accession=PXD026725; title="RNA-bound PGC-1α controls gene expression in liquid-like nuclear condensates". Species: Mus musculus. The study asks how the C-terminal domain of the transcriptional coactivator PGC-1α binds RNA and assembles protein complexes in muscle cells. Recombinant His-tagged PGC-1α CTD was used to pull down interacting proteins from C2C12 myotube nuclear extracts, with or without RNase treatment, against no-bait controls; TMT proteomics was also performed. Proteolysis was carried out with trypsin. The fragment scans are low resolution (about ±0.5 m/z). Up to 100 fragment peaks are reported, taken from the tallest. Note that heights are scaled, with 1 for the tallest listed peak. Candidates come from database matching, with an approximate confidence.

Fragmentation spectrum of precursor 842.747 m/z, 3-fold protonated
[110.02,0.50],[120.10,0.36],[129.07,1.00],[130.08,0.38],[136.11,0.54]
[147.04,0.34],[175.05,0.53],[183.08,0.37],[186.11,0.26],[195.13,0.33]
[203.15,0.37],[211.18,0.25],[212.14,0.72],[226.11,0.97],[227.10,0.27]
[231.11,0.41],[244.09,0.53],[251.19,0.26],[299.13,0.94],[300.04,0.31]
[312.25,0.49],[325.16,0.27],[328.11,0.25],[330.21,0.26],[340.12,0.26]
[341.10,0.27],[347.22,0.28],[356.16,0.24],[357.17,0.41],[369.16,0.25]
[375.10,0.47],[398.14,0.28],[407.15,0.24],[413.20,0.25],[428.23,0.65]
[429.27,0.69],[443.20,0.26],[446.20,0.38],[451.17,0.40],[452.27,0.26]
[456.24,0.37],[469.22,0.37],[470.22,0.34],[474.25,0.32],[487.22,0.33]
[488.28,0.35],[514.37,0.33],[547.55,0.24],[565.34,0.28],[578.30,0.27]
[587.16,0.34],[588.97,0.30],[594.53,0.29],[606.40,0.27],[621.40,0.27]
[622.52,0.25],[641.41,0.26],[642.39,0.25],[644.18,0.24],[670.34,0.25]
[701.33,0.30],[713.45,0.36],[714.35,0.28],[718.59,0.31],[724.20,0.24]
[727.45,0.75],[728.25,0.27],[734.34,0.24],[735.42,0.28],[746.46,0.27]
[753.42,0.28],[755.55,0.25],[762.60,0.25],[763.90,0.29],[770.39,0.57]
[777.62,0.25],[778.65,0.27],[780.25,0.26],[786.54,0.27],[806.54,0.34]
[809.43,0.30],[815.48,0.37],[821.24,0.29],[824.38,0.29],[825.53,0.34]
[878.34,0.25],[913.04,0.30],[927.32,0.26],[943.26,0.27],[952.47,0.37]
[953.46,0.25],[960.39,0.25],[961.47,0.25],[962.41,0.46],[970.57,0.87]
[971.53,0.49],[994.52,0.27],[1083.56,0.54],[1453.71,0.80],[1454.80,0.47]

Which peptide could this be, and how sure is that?
1. GSVMVLPNSSTPSADLEAQQTTHR | 99%

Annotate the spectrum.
[(175.05, "y1"), (312.25, "y2"), (413.20, "y3"), (514.37, "y4"), (770.39, "y6"), (1083.56, "y9"), (1453.71, "y13"), (727.45, "y13²⁺"), (821.24, "y15²⁺"), (244.09, "b3"), (375.10, "b4"), (474.25, "b5"), (587.16, "b6"), (943.26, "b19²⁺"), (753.42, "y6-NH3"), (824.38, "y7-NH3"), (713.45, "b15-H2O²⁺"), (347.22, "a4"), (970.57, "y8 or y18²⁺"), (110.02, "imm. H"), (1454.80, "y13 iso1")]

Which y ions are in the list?
y1, y2, y3, y4, y6, y9, y13 and y15.

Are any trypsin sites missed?
It has none.

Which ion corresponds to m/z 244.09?
Peak at m/z 244.09, assigned b3: the first 3 residues (GSV), charge 1+.